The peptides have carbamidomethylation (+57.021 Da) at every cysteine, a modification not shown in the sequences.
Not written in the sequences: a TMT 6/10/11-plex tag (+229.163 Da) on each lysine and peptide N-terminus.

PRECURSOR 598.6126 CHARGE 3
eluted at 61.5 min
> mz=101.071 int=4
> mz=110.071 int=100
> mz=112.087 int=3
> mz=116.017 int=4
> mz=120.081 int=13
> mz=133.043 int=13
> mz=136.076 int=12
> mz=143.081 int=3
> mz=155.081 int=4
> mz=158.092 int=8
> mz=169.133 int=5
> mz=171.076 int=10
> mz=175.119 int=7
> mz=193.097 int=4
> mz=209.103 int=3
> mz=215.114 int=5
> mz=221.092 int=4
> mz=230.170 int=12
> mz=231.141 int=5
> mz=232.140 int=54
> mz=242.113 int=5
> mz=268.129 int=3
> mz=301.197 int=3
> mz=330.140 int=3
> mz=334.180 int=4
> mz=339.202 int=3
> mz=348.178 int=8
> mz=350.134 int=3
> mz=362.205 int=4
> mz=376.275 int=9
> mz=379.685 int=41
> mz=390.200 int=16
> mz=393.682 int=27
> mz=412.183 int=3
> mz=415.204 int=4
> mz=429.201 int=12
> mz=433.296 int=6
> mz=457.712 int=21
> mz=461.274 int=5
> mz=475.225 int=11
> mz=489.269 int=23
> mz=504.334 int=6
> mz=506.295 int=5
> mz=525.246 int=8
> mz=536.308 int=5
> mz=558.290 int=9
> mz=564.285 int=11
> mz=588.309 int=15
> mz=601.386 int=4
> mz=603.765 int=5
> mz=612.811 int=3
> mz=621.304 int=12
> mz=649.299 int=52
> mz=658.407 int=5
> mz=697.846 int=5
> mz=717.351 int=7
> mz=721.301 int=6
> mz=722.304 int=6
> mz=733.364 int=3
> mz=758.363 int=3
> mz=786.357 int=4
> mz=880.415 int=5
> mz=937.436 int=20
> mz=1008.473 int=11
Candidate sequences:
- CVCHAGYELGADGR	99%
Mods: only the fixed ones
Calculated mass: 1792.8188 Da
Bond coverage: 11 of 13
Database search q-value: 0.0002
Protein: Multiple epidermal growth factor-like domains protein 6 (Megf6, Q80V70)
Protein positions: 311-324
Taxon: Mus musculus
Neutral mass: 1792.816 Da
Peak labels: 110.071 immonium H, 112.087 immonium R-NH3, 133.043 immonium C(cam), 136.076 immonium Y, 158.092 y1-NH3, 175.119 y1, 193.097 internal GY-CO, 209.103 internal HA, 215.114 y2-NH3, 221.092 internal GY, 230.170 intact tag, 232.140 y2, 330.140 y3-NH3, 350.134 internal GYE, 362.205 a1, 390.200 b1, 393.682 b4²⁺, 429.201 b5²⁺, 457.712 b6²⁺, 461.274 a2, 475.225 y5, 489.269 b2, 588.309 y6, 603.765 b8²⁺, 621.304 a3, 649.299 b3, 717.351 y7, 758.363 a4, 786.357 b4, 880.415 y8, 937.436 y9, 1008.473 y10

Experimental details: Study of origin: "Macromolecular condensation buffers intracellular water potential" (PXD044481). Source organism: Mus musculus. The sample: material: primary lung fibroblasts; tmt channels: control, hypoosmotic, hyperosmotic, low temperature, high temperature (duplicates) mixed in one run. Proteins were subjected to digestion with trypsin. Recorded with HCD fragmentation (instrument: Q Exactive).